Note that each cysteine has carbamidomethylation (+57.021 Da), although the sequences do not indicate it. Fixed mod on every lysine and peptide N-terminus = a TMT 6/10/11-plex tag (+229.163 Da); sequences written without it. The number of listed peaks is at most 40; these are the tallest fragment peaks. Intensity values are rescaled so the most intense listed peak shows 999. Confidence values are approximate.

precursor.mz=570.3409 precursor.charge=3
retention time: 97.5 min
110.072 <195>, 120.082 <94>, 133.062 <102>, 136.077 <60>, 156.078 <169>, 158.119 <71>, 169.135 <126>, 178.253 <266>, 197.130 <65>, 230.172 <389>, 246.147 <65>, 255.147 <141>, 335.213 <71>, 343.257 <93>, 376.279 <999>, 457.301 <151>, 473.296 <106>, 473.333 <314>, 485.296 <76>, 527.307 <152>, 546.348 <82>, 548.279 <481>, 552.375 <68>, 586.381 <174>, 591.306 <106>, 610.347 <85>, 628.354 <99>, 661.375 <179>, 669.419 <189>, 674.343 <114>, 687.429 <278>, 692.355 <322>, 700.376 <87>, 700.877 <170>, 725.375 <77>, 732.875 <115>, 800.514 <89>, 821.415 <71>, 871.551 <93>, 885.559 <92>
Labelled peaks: 376.279: y1 +K; 610.347: y3 +SM(+15.99); 725.375: y4 +D; 473.296: b3 +SGV; 586.381: b4 +L; 687.429: b5 +T; 800.514: b6 +L; 871.551: b7 +A; 546.348: y3-CH4SO; 661.375: y4-CH4SO; 669.419: b5-H2O; 230.172: whole tag
Putative peptide: SGVLTLALDSM(+15.99)K
Certainty: very likely, 90%
Alternative assignments: SGVLTLAIDSM(+15.99)K (long shot, 5%)
Formula: C69[13C]8H135N15[15N]2O23S | Calculated monoisotopic mass: 1707.9847 Da | Precursor error: +9.5 ppm | Intensity explained: 41% | Backbone bonds with an ion: 8 of 11 | Neutral mass: 1708.001 Da | Residues whose order the peaks leave open: S1-V3, S10-M11

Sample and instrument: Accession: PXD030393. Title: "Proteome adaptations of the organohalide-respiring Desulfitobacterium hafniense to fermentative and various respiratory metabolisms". Source species: Desulfitobacterium hafniense DCB-2. Cell pellets sonicated, SDS-solubilised, FASP digestion with Lys-C/trypsin, TMT10plex labelling, pooled, OFF-Gel fractionation into 12 fractions; nano RP C18 LC on Orbitrap Fusion Lumos, top-speed DDA with HCD. Recorded for this sample: strain: DCB-2; material: cells; extract: OFF-Gel peptide fraction; fraction: 05. Digestion: trypsin. MS2 spectra: HCD, acquired on Orbitrap Fusion Lumos.